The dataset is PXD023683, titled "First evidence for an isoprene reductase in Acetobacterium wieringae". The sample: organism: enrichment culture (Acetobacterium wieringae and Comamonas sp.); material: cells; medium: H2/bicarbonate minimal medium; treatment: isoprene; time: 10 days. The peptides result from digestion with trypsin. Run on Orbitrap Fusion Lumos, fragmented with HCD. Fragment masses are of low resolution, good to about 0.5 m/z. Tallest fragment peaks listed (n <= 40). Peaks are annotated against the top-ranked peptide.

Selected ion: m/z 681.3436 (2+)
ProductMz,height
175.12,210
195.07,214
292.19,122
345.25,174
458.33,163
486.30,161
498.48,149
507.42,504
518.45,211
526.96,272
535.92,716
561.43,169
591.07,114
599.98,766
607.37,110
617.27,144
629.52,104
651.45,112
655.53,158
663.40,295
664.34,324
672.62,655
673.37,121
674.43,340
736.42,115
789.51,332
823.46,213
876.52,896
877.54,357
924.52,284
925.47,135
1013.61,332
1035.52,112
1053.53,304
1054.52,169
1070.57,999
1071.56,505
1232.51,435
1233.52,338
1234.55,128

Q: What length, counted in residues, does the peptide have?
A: 12 residues long.

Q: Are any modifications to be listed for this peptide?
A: No, nothing to report.

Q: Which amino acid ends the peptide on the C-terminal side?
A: Arginine [R].

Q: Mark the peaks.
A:
y1+ 175.12
b2+ 292.19
y3+ 345.25
a4+ 458.33
b4+ 486.30
y9-H2O++ 498.48
y9++ 507.42
y10-H2O++ 526.96
y10++ 535.92
y5+ 561.43
y11-H2O++ 591.07
y11++ 599.98
precursor-H2O++ 672.62
y6+ 674.43
y7+ 789.51
y8+ 876.52
y8+ isotope 877.54
y9+ 1013.61
y10-NH3+ 1053.53
y10-NH3+ isotope 1054.52
y10+ 1070.57
y10+ isotope 1071.56

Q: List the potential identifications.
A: YKGHSDISEGLR, 99%

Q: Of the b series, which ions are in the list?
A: b2 and b4.

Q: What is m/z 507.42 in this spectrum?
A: The peak at m/z 507.42 is y9++: the last 9 residues (HSDISEGLR), charge 2+.

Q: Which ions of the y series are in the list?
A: y1, y3, y5, y6, y7, y8, y9, y10 and y11.

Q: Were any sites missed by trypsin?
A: It contains 1, located after K2.